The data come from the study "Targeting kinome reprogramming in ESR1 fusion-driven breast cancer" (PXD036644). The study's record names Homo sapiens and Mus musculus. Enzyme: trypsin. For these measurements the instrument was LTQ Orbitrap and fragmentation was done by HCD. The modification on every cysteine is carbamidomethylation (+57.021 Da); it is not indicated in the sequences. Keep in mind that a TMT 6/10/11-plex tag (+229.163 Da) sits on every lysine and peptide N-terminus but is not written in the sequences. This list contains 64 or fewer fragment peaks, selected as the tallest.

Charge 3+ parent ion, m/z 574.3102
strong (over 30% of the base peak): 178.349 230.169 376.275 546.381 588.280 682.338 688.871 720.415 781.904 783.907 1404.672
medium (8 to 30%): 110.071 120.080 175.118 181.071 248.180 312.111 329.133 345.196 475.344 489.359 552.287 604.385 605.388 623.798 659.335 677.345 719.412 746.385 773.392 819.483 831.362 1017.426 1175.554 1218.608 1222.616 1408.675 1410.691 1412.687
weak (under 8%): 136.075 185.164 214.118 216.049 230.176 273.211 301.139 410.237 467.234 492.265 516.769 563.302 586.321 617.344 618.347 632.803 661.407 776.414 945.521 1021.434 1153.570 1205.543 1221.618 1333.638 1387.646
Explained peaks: 376.275 [y1]; 688.871 [y10++]; 230.169 [whole tag]; 546.381 [y3]; 345.196 [b1]; 677.345 [b4]; 475.344 [y2]; 1175.554 [b8]; 120.080 [imm F]; 659.335 [b4-H2O]; 563.302 [b3]; 776.414 [b5]; 945.521 [y6]; 136.075 [imm Y]; 492.265 [b2]
Leading candidate: DFANVYVDAVK + a sodium ion in place of a proton (+21.982 Da) (site open) - high
From protein: Apolipoprotein A-I (Apoa1, Q00623)